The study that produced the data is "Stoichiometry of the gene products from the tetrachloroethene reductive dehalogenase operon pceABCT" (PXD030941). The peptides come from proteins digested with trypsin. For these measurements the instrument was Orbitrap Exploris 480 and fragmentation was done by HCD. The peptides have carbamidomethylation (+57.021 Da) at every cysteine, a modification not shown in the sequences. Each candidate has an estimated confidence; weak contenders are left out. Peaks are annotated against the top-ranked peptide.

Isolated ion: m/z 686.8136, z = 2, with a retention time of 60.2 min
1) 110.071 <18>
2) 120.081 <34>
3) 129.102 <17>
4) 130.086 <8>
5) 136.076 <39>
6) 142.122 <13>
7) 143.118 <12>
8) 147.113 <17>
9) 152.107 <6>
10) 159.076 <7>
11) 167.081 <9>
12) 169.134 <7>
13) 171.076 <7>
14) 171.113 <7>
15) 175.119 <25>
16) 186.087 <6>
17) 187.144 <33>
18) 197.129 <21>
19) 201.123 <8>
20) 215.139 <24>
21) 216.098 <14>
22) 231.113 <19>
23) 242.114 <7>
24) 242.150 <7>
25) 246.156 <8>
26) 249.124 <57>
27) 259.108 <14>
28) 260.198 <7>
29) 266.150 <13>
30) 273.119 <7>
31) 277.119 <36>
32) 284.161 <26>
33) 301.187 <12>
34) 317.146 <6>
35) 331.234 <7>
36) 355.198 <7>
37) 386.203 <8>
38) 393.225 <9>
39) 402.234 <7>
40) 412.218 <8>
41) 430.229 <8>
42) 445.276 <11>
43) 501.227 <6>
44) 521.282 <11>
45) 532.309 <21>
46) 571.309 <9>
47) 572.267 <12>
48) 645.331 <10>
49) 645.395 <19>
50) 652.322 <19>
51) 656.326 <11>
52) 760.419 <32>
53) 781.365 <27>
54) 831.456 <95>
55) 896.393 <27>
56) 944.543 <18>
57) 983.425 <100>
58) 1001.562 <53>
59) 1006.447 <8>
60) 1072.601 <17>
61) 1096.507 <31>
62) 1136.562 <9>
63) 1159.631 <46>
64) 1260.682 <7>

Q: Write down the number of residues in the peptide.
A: 11 residues.

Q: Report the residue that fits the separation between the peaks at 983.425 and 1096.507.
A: Delta = 113.082; match: leucine or isoleucine (L/I) (residue mass 113.084).

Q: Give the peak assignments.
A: {"175.119": "y1+ +R", "246.156": "y2+ +A", "393.225": "y3+ +F", "521.282": "y4+ +Q", "652.322": "y5+ +M", "781.365": "y6+ +E", "896.393": "y7+ +D", "983.425": "y8+ +S", "1096.507": "y9+ +I", "277.119": "b2+ +EF", "259.108": "b2-H2O+", "249.124": "a2+", "120.081": "imm. F"}

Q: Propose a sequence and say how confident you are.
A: EFISDEMQFAR
Conf.: 0.99